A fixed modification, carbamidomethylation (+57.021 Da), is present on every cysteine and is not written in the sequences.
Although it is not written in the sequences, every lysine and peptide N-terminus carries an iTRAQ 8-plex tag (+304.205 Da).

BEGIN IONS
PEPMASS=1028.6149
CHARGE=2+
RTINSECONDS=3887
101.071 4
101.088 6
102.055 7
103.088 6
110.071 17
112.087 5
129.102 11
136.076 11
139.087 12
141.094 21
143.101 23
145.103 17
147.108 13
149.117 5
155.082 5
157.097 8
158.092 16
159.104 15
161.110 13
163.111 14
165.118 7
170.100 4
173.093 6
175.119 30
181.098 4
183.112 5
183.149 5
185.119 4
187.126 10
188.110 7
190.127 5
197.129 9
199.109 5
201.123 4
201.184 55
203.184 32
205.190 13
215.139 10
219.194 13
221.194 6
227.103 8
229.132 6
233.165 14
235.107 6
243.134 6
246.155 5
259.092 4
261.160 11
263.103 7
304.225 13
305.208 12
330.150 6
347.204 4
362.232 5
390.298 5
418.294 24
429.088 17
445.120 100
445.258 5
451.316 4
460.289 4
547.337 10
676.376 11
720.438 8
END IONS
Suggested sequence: IEEIKDFLLTAR [99%]
Modifications: only the fixed ones | Calculated monoisotopic mass: 2055.2189 Da | Explained intensity: 19% | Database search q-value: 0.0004 | Order not fixed by the main ion series: I4-D6, F7-L8
Fragment matches:
  102.06 imm(E)
  112.09 imm(R-NH3)
  158.09 y1-NH3
  175.12 y1
  229.13 y2-NH3
  246.16 y2
  305.21 whole tag
  347.20 y3
  390.30 a1
  418.29 b1
  460.29 y4
  547.34 b2
  676.38 b3
  720.44 y6

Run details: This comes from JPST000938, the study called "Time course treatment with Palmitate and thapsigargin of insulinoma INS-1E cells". The sample originates from Rattus rattus. Recorded for this sample: material: INS-1E insulinoma cells; strain: INS-1E. Protease: trypsin. The instrument was LTQ Orbitrap Velos, and the fragmentation method was HCD.